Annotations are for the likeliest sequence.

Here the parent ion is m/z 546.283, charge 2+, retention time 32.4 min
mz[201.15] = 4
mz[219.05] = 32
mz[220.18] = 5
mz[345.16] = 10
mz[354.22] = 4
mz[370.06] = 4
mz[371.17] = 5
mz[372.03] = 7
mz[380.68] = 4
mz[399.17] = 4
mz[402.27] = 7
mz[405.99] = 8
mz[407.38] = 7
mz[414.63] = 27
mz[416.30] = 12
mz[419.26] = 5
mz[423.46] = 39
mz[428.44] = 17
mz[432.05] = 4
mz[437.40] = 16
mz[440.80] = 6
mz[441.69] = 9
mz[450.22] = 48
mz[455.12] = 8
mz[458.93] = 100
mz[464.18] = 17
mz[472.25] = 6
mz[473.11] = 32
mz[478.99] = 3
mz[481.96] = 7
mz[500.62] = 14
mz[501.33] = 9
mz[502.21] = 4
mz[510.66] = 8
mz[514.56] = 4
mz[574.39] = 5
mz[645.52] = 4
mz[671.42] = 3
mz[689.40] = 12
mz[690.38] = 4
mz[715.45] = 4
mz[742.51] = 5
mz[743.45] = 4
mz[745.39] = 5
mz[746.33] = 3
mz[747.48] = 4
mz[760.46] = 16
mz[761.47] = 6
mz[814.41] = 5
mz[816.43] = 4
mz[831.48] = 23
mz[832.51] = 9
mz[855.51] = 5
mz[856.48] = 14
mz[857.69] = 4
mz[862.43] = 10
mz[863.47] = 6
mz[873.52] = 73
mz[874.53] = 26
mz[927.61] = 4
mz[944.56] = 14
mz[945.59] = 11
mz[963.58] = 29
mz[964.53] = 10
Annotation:
* 219.05 = y_2
* 747.48 = y_7
* 862.43 = y_8
* 963.58 = y_9
* 345.16 = b_3
* 574.39 = b_5
* 689.40 = b_6
* 760.46 = b_7
* 873.52 = b_8
* 437.40 = b_8++
* 944.56 = b_9
* 201.15 = y_2-H2O
* 671.42 = b_6-H2O
* 742.51 = b_7-H2O
* 855.51 = b_8-H2O
* 856.48 = b_8-NH3
* 927.61 = b_9-NH3
* 690.38 = b_6 isotope
* 761.47 = b_7 isotope
* 863.47 = y_8 isotope
* 874.53 = b_8 isotope
* 945.59 = b_9 isotope
* 964.53 = y_9 isotope
Proposed peptides:
1. KTDKTDAIAE	0.99
Mods: none
Formula: C45H78N12O19
Share of listed intensity explained: 39%
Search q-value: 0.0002
Organism: Schizosaccharomyces pombe
Neutral mass: 1090.551 Da

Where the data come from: This sample is of Schizosaccharomyces pombe OY26 origin. Experimental condition: strain: oy26; material: whole cell lysate; extract: in-gel digest with GluC. Peptides were generated by digestion with Glu-C. Run on LTQ Orbitrap Elite, fragmented with CID. Fragments were measured at unit resolution, so match them within 0.5 m/z.